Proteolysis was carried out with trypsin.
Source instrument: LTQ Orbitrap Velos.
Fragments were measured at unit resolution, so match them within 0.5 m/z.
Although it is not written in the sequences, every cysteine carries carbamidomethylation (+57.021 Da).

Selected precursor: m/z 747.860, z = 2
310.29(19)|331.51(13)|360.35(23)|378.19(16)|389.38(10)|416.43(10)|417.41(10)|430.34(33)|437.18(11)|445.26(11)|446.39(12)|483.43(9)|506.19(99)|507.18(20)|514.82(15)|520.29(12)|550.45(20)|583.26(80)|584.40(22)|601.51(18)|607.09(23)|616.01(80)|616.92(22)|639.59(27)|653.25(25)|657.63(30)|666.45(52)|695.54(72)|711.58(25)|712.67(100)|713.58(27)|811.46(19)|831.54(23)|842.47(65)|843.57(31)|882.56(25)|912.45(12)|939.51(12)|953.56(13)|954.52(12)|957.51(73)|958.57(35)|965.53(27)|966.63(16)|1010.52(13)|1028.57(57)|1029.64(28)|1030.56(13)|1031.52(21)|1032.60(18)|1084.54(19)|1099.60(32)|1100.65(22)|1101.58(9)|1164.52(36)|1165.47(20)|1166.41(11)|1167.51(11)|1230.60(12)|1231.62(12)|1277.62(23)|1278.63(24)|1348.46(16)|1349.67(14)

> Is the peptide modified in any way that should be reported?
None to report.

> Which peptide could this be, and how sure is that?
YTMAADMKHDIAK
How sure: firm

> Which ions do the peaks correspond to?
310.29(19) unknown|331.51(13) unknown|360.35(23) unknown|378.19(16) b3-H2O|389.38(10) unknown|416.43(10) unknown|417.41(10) unknown|430.34(33) unknown|437.18(11) unknown|445.26(11) unknown|446.39(12) y4|483.43(9) unknown|506.19(99) unknown|507.18(20) unknown|514.82(15) y9++|520.29(12) b5-H2O|550.45(20) y10++|583.26(80) y5|584.40(22) y5 M+1|601.51(18) unknown|607.09(23) unknown|616.01(80) y11++|616.92(22) unknown|639.59(27) unknown|653.25(25) b6|657.63(30) unknown|666.45(52) y12++|695.54(72) unknown|711.58(25) y6|712.67(100) unknown|713.58(27) unknown|811.46(19) unknown|831.54(23) unknown|842.47(65) y7|843.57(31) y7 M+1|882.56(25) unknown|912.45(12) b8|939.51(12) y8-H2O|953.56(13) unknown|954.52(12) unknown|957.51(73) y8|958.57(35) y8 M+1|965.53(27) unknown|966.63(16) unknown|1010.52(13) y9-H2O|1028.57(57) y9|1029.64(28) y9 M+1|1030.56(13) unknown|1031.52(21) b9-H2O|1032.60(18) b9-H2O M+1|1084.54(19) unknown|1099.60(32) y10|1100.65(22) y10 M+1|1101.58(9) unknown|1164.52(36) b10|1165.47(20) b10 M+1|1166.41(11) unknown|1167.51(11) unknown|1230.60(12) y11|1231.62(12) unknown|1277.62(23) b11|1278.63(24) unknown|1348.46(16) unknown|1349.67(14) unknown